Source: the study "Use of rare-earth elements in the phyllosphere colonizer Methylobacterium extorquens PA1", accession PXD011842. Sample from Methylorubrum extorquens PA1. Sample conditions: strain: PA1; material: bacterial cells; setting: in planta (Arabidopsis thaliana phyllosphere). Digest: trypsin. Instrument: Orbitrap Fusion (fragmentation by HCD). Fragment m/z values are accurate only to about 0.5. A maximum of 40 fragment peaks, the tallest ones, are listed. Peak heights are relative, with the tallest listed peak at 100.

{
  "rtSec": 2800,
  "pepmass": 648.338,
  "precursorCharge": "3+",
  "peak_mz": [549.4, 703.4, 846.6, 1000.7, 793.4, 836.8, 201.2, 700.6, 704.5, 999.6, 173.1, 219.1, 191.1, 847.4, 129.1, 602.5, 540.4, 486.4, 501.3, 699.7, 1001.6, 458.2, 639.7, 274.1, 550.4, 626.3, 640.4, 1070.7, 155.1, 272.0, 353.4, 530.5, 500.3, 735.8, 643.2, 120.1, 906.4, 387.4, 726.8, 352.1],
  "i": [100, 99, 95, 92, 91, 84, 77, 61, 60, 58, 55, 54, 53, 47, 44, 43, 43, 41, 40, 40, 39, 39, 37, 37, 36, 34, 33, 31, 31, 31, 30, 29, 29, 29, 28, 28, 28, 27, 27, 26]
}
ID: AEASDALSKAPAQPNAFVR
Chance of being right: 99%
Modifications: none | Calculated monoisotopic mass: 1941.9908 Da | Explained intensity: 40% | Peptide ends: one end was not made by the enzyme | Order taken from the database: A1-E2, S8-K9, P11-Q13, P14-F17, V18-R19
Ion assignments:
120.1: Imm-F
173.1: a2
201.2: b2
272.0: b3
274.1: y2
352.1: y6++
500.3: y9++
643.2: y12++
699.7: y13++
703.4: y6
726.8: b15++ or y14-H2O++
735.8: y14++
793.4: y15++
836.8: y16++
999.6: y9
1070.7: y10